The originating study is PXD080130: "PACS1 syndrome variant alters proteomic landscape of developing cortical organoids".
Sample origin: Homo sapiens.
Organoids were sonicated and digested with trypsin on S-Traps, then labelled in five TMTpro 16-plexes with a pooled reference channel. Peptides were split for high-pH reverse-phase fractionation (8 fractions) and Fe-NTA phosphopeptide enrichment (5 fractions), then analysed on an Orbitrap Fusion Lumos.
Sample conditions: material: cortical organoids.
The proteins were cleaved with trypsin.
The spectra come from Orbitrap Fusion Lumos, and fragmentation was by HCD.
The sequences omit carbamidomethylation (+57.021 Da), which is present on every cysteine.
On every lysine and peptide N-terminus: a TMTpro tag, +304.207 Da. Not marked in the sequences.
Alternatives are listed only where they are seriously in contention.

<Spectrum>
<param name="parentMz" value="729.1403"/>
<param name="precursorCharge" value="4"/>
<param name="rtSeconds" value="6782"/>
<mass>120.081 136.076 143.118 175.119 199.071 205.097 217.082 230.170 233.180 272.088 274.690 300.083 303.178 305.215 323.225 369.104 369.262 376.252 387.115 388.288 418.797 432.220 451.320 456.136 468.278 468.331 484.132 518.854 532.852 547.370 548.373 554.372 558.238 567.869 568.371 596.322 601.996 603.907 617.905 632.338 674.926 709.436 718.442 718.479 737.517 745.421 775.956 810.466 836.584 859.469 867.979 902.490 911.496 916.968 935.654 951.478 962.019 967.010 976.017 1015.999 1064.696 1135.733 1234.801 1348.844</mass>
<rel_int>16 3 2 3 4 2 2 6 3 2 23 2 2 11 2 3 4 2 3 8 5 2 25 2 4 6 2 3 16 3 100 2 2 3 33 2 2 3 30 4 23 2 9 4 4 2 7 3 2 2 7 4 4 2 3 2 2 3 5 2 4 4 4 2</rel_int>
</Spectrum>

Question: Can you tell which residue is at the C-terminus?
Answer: Lysine, written K.

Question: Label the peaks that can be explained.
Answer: 451.32 y1; 548.37 y2; 274.69 y2²⁺; 718.48 y4; 737.52 b1; 369.26 b1²⁺; 836.58 b2; 418.80 b2²⁺; 935.65 b3; 468.33 b3²⁺; 1064.70 b4; 532.85 b4²⁺; 1135.73 b5; 568.37 b5²⁺; 1234.80 b6; 617.91 b6²⁺; 1348.84 b7; 674.93 b7²⁺; 718.44 b8²⁺; 775.96 b9²⁺; 916.97 b11²⁺; 709.44 b8-H2O²⁺; 810.47 b10-H3PO4²⁺; 867.98 b11-H3PO4²⁺; 911.50 b12-H3PO4²⁺; 951.48 b12-H2O²⁺; 976.02 b13-H3PO4²⁺; 1016.00 b13-H2O²⁺; 199.07 int(SE-H2O); 205.10 int(FG); 217.08 int(SE); 120.08 imm. F; 305.22 tag ion

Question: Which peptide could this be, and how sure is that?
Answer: {"KVVEAVNSDS(ph)DSEFGIPK": 0.95, "KVVEAVNS(ph)DSDSEFGIPK": 0.05}